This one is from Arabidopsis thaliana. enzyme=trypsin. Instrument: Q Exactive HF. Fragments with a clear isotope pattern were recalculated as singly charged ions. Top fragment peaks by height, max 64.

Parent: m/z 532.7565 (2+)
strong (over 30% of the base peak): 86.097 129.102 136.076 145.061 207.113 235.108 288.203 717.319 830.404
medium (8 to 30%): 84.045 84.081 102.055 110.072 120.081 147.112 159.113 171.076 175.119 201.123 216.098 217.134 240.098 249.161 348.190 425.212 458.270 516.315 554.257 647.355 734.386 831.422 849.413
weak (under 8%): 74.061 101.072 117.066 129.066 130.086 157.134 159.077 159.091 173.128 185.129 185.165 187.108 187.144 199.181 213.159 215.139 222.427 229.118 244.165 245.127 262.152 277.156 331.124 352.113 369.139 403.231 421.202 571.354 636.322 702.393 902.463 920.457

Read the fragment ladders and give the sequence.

Given a precursor m/z of 532.7565 and a charge of 2+, the neutral mass equals 1063.498 Da.

Here is the y series, read from the C-terminus and starting from water plus a proton (19.018):
y1 175.119: +156.101 = R
y2 288.203: +113.084 = L/I
y3 403.231: +115.028 = D
y4 516.315: +113.084 = L/I
y5 647.355: +131.040 = M
y6 734.386: +87.031 = S
y7 849.413: +115.027 = D
y8 920.457: +71.044 = A
From the last y ion to the intact peptide (MH+): 144.05 = tentatively G + S, order unknown

Reading the b ions from the N-terminus, with a proton (1.007) as the start:
b2 145.061: +144.054 = tentatively G + S, order unknown
b3 216.098: +71.037 = A
b4 331.124: +115.026 = D

So far the sequence reads [144.054 Da]ADSMLDLR, with masses in place of the unread parts. I and L are not distinguished.

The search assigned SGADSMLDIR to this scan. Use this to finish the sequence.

- SG: calculated 144.053, observed 144.054
Peptide mass: 1063.497 Da (calculated).

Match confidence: 99%
Matched peaks: y1 (175.119); y2 (288.203); y3 (403.231); y4 (516.315); y5 (647.355); y6 (734.386); y7 (849.413); y7^2 (425.212); y8 (920.457); b2 (145.061); b3 (216.098); b4 (331.124); a2 (117.066); immonium L/I (86.097)